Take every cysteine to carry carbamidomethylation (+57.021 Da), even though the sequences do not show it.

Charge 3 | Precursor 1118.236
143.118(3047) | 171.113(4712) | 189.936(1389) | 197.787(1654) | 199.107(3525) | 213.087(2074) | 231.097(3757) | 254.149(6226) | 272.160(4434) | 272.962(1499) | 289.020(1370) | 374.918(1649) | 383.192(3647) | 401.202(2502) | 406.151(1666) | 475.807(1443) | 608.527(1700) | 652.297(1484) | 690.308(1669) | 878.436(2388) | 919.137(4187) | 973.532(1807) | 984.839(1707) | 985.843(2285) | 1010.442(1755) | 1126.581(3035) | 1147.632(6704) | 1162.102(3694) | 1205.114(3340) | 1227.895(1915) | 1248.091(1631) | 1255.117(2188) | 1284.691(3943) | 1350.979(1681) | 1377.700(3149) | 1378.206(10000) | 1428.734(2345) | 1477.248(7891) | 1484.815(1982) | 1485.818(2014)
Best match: GITEPTPTFSACFGAAFLSLHPTQYAEVLVK (prob. 90%)
Bond coverage: 8 of 30 | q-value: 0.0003 | From protein: Phosphoenolpyruvate carboxykinase (ATP) (pckA, Q8X733) | Species: Escherichia coli | Order taken from the database: G1-I2, P5-T6, P7-F9, S10-L18, S19-L20, P22-K31
Explained peaks:
mz,ion
1147.632,y10
1284.691,y11
1484.815,y13
1205.114,y22++
1377.700,y25++
171.113,b2
272.160,b3
401.202,b4
254.149,b3-H2O
383.192,b4-H2O
143.118,a2
690.308,int(PTQYAE)
1378.206,y25++ isotope
1485.818,y13 isotope

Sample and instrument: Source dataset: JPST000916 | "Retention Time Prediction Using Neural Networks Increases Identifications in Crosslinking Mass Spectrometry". Sample organism: Escherichia coli. The sample: material: Fanconi anaemia monoubiquitin ligase complex; extract: SCX fractionation; fraction: SCX 25 to 28. The proteins had been digested by trypsin. The mass spectrometer was Q Exactive.